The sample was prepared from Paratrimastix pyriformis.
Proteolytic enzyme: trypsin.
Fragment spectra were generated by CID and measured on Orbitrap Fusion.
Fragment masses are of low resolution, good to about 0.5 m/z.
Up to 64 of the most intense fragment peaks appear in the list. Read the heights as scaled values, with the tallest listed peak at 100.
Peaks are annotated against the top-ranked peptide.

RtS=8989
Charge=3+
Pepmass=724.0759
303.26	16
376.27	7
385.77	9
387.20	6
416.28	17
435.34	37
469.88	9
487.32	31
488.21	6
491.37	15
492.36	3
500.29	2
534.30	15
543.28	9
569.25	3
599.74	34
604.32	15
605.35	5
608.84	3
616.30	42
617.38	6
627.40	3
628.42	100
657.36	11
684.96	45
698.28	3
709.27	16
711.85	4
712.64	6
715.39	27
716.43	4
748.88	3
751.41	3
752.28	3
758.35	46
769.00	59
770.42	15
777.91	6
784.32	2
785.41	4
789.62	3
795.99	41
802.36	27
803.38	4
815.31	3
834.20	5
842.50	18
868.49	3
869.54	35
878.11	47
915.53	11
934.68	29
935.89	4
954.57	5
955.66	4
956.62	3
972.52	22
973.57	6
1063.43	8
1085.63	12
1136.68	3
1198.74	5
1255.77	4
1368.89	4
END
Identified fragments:
- y2, 303.26
- b5 2+, 385.77
- y3, 416.28
- b6 2+, 435.34
- y4, 487.32
- y4 isotope, 488.21
- y10 2+, 543.28
- b9 2+, 599.74
- y5, 616.30
- y5 isotope, 617.38
- b10 2+, 628.42
- b4, 657.36
- b11 2+, 684.96
- y6, 715.39
- y6 isotope, 716.43
- b13-H2O 2+, 769.00
- b5, 770.42
- b13 2+, 777.91
- y7-NH3, 785.41
- y7, 802.36
- y7 isotope, 803.38
- b14 2+, 842.50
- b6, 869.54
- b15 2+, 878.11
- y8, 915.53
- b16 2+, 934.68
- y9-H2O, 954.57
- y9-H2O isotope, 955.66
- y9, 972.52
- y9 isotope, 973.57
- b8 or y10, 1085.63
- b9, 1198.74
- b10, 1255.77
- b11, 1368.89
Call: [TMT6plex]-GC[Carbamidomethyl]PILVSELGLSVEALQR
Probability correct: 99%
Formula: C92[13C]4H165N24[15N]O29S
Monoisotopic mass: 2169.2030 Da
Mass error: +1.3 ppm
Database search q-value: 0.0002
Protein's organism: Paratrimastix pyriformis
Measured neutral mass: 2169.206 Da
Residues the ladder does not order: G1-I4, S7-E8, Q17-R18